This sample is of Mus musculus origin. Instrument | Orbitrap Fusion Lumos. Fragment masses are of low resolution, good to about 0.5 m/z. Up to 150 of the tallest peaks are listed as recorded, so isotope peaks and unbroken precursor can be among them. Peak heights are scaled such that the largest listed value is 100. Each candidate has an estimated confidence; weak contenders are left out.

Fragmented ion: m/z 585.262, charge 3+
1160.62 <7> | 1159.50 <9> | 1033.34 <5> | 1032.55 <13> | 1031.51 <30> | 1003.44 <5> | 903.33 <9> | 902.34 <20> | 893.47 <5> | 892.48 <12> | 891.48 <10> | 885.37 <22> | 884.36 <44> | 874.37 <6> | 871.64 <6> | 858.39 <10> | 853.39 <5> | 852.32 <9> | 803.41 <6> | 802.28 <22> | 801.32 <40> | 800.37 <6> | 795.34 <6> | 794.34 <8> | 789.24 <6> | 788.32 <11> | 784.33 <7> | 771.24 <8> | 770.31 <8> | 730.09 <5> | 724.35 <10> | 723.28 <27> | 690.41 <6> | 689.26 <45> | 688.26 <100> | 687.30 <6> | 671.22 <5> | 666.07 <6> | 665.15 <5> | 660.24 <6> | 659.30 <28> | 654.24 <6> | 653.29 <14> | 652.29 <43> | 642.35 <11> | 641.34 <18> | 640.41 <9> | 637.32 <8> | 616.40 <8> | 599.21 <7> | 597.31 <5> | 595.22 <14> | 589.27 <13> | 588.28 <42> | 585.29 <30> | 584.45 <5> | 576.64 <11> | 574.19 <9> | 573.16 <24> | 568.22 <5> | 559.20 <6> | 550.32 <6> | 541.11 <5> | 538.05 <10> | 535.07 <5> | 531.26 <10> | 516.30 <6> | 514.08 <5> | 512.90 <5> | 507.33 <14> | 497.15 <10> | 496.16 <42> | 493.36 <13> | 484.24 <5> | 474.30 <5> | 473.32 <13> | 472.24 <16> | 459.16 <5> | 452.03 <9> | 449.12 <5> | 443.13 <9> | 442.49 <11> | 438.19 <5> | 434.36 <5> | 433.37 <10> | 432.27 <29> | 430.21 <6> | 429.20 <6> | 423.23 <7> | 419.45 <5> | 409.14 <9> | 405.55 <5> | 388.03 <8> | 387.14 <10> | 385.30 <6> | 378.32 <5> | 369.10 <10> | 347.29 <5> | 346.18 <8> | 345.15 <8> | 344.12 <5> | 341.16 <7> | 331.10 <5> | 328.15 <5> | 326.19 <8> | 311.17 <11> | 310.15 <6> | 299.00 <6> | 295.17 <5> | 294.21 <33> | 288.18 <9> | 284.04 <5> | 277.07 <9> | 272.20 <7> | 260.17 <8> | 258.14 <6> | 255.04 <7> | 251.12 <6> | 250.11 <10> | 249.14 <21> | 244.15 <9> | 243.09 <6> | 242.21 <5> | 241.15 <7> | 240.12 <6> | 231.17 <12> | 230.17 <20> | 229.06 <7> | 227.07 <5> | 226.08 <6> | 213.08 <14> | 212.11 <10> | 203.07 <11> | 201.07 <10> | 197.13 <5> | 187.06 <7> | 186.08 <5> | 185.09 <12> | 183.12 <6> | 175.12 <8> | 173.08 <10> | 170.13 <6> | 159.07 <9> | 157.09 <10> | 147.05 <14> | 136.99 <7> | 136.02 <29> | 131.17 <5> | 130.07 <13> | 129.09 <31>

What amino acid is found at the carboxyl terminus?
That is lysine (K).

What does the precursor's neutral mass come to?
1752.764 Da, where the mass equals 3 times (m/z − 1.00728).

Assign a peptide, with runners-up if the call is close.
1. DRWDDLTEAGVSDM(ox)K (very high, 99%)

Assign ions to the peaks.
b5 688.26, b5 13C 689.26, b7-H2O 884.36, y6 652.29, y4 496.16, b6 801.32, y2 294.21, y1-H2O 129.09, y7 723.28, b4 573.16, b6 13C 802.28, b7-H2O 13C 885.37, b7 902.34, y5 595.22, y1 147.05, b8-H2O^2 507.33, y6 13C 653.29, y7 13C 724.35, y4 13C 497.15, b7 13C 903.33, y8 852.32, b10 1159.50, b4 13C 574.19, y3 409.14, immonium W 159.07, y2-NH3 277.07, a2 244.15, b6-NH3 784.33, b2-NH3 255.04, b10 13C 1160.62, b5-NH3 671.22, y8 13C 853.39

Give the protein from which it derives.
Podocalyxin (Podxl, Q9R0M4), residues 375 to 389.

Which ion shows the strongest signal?
The ion b5 gives the peak at m/z 688.26; it corresponds to the first 5 residues (DRWDD), charge 1+.

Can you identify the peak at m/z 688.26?
It is b5 at m/z 688.26: the first 5 residues (DRWDD), charge 1+.

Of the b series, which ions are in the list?
b4, b5, b6, b7 and b10.